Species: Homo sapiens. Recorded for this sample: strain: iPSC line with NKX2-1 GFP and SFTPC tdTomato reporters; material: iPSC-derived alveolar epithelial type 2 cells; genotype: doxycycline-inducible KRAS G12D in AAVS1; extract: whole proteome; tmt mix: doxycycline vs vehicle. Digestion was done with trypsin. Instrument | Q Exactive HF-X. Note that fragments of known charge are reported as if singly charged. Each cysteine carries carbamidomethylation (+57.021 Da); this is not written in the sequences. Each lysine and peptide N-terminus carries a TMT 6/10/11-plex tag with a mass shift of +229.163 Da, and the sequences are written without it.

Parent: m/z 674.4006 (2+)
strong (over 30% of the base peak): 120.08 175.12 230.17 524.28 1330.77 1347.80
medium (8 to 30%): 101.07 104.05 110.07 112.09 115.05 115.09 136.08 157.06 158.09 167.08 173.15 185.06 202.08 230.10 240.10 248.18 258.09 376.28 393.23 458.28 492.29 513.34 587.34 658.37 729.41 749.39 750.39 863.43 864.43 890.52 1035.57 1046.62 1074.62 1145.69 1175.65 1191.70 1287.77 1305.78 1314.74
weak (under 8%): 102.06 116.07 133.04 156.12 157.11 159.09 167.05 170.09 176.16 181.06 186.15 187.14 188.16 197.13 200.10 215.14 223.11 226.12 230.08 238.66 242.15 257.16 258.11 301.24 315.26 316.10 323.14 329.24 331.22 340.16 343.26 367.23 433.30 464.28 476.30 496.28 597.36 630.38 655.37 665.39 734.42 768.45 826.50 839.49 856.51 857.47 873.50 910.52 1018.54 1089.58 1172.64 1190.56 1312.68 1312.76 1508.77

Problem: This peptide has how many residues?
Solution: 9 residues long.

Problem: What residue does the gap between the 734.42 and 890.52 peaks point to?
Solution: The spacing of 156.10 matches arginine (R), whose residue mass is 156.10.

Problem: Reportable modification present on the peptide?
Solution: No, there is none to report.

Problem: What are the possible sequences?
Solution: IDRLEAFVR
Assignment confidence: 99%

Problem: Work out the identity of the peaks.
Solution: 230.17 is intact tag; 175.12 is y_1; 1347.80 is prec; 120.08 is imm. F; 458.28 is b_2; 890.52 is y_7; 492.29 is y_4; 158.09 is y_1-17; 112.09 is imm. R-17; 1074.62 is b_7; 1046.62 is a_7; 102.06 is imm. E; 856.51 is b_5; 343.26 is b_1; 839.49 is b_5-17; 910.52 is b_6-17; 734.42 is y_6; 315.26 is a_1; 665.39 is prec-18(2+); 257.16 is y_2-17; 873.50 is y_7-17; 464.28 is b_6(2+); 157.11 is y_1-18; 597.36 is b_3-17

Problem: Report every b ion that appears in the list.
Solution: b1, b2, b5, b6 and b7.